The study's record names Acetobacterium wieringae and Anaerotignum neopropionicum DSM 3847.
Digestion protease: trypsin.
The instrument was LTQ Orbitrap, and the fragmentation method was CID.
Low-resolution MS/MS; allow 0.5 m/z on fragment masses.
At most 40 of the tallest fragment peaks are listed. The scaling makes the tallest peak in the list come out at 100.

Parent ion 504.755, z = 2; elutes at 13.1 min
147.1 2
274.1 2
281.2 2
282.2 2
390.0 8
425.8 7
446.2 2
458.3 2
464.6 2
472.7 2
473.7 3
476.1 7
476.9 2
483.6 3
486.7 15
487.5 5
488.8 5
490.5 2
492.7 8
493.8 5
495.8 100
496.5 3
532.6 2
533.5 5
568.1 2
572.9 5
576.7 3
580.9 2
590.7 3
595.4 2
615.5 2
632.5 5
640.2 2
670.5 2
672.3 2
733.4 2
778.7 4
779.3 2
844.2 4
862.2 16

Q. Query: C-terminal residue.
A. That is lysine (K).

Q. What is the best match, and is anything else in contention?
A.
#1 GTAM(ox)VSEAVK | near certain, 99%

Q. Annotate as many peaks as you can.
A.
147.1,y1
390.0,y7^2
425.8,y8^2
446.2,y4
458.3,b5-H2O
476.1,b5
495.8,precursor-H2O^2
632.5,y6
779.3,y7
844.2,b9-H2O
862.2,b9

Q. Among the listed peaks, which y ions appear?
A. y1, y4, y6, y7 and y8.

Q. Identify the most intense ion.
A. The signal at m/z 495.8 is annotated precursor-H2O^2: the whole peptide after loss of water.